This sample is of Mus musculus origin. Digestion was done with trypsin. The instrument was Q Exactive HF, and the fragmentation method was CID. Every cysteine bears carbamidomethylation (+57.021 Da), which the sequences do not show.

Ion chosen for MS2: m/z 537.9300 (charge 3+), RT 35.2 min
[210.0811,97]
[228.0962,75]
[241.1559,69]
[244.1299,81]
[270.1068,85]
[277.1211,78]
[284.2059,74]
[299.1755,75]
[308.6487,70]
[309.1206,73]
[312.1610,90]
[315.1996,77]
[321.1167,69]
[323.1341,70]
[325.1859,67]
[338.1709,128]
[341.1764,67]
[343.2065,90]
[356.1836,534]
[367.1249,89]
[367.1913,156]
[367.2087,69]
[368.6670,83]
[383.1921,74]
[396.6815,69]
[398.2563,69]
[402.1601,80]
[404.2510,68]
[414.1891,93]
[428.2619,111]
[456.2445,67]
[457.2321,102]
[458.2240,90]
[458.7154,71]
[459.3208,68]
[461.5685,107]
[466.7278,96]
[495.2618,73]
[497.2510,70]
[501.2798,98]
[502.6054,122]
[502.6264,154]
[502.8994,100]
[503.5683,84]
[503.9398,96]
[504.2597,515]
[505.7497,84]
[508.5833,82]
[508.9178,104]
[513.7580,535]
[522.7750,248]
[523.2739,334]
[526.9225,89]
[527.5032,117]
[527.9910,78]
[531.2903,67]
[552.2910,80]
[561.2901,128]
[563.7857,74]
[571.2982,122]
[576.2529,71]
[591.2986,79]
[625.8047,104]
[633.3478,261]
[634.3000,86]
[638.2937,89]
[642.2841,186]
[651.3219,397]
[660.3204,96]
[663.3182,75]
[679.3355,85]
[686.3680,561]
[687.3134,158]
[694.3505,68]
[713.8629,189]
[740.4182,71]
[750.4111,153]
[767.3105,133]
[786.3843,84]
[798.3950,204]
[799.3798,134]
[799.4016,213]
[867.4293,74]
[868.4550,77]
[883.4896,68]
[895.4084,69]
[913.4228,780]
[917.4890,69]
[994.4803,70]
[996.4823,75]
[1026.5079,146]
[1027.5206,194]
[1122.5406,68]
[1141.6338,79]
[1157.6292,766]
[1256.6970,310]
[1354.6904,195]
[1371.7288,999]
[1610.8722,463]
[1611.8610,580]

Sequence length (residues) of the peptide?
The peptide is 14 residues long.

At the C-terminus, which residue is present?
The residue is lysine (K).

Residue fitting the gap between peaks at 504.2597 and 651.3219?
Gap 147.0622: phenylalanine (F), residue mass 147.0684.

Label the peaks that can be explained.
internal NASE 402.16; y_4 504.26; y_8 2+ 513.76; y_9-H2O 2+ 561.29; y_5-NH3 634.30; y_5 651.32; y_12 2+ 713.86; y_6 798.40; y_7-H2O 895.41; y_7 913.42; y_8 1026.51

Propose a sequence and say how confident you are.
ANASEILDFFHGYK
ID confidence: high
Other contenders: none close

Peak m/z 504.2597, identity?
The ion at m/z 504.2597 is y_4, corresponding to the last 4 residues (HGYK), charge 1+.

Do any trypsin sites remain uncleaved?
No missed sites.